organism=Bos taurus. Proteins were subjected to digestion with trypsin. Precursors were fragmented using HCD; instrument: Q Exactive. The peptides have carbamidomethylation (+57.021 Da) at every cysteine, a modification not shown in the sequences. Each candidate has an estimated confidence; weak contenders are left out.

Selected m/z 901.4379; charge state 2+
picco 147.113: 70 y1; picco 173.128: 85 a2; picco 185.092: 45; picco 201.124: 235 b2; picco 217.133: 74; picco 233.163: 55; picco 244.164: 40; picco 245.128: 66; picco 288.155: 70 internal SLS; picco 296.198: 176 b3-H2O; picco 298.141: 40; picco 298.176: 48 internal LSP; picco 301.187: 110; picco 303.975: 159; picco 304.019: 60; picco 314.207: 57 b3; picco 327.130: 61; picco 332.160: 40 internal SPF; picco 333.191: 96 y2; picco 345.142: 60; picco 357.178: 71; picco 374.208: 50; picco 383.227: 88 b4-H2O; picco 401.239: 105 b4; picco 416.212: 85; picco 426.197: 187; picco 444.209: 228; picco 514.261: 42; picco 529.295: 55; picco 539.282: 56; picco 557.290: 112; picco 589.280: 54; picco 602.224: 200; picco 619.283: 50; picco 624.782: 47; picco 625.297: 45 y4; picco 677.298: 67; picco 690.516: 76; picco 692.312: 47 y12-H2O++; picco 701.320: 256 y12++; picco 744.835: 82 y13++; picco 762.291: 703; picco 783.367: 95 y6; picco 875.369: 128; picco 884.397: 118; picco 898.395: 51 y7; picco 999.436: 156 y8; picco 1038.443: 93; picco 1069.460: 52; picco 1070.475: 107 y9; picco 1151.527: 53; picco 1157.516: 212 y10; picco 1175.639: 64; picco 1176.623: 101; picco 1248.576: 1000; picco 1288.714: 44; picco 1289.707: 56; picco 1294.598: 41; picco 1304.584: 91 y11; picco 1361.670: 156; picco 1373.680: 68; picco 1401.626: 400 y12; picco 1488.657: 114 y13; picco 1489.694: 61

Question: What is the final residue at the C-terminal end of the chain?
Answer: K, that is, lysine.

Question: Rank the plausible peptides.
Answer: ISLSPFSATDSAYEWK, 99%

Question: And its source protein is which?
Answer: Endoribonuclease Dicer (DICER1, Q6TUI4), residues 1468 to 1483.

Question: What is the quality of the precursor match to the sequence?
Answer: Error +2.3 ppm vs. calculated m/z 901.4358.